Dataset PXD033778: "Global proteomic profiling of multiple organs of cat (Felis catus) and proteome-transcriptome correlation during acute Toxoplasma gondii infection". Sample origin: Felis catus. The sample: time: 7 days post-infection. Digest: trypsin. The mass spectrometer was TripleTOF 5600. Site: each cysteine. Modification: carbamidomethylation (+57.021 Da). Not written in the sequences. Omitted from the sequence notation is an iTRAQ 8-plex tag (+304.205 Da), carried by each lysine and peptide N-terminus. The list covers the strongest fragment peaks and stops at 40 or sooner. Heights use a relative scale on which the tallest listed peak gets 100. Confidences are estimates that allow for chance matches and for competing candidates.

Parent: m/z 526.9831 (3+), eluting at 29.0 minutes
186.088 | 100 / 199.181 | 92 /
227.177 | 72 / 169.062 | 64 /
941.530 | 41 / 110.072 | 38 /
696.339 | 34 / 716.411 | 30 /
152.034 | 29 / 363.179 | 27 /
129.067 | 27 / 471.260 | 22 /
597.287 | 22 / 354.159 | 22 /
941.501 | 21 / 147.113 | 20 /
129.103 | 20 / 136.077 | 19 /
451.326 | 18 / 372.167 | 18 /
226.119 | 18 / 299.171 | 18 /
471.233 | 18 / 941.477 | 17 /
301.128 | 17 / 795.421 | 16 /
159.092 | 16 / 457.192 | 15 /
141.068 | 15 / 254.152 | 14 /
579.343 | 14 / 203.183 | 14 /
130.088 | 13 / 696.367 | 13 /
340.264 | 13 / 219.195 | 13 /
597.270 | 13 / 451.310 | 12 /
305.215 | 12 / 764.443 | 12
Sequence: IEDFLRVRAR
Assignment confidence: 60%
Could also be: n/a
Measured neutral mass: 1577.927 Da
Labelled peaks: 305.215 cleaved tag